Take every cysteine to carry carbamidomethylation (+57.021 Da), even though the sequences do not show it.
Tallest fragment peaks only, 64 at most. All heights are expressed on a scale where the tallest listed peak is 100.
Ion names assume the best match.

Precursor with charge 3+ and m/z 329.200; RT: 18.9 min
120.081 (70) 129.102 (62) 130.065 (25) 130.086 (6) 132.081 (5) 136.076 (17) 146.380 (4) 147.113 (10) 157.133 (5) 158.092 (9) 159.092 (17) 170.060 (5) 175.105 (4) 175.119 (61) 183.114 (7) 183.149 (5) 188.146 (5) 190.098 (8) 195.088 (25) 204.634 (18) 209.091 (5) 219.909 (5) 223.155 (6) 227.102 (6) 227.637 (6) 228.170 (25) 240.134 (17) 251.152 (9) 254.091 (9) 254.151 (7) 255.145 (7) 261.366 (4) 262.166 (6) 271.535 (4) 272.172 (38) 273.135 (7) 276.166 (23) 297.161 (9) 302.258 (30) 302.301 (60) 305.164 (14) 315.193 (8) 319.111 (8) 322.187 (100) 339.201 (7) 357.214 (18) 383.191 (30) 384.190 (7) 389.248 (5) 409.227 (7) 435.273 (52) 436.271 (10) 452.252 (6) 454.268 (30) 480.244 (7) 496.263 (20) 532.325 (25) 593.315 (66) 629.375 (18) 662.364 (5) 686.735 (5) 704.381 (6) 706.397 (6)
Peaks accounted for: 120.081 F immonium, 158.092 y1-NH3, 175.119 y1, 209.091 EP-H2O internal, 227.102 EP internal, 227.637 b4^2+, 228.170 b2, 276.166 b5^2+, 305.164 y2-NH3, 315.193 y5^2+, 322.187 y2, 339.201 b3-H2O, 357.214 b3, 435.273 y3, 452.252 KEPP internal, 454.268 b4, 532.325 y4, 629.375 y5
ID: VKEPPIFR
Conf.: 0.99
Formula: C47H76N12O11 | Monoisotopic mass: 984.5757 Da | Matched intensity: 43% | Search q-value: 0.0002 | Species: Homo sapiens | Precursor neutral mass: 984.578 Da | Order taken from the database: V1-K2

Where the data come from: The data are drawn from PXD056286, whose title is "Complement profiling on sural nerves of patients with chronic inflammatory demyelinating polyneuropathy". organism=Homo sapiens. Conditions of this sample: material: sural nerve. Proteolysis: trypsin. Setup: Q Exactive HF, HCD.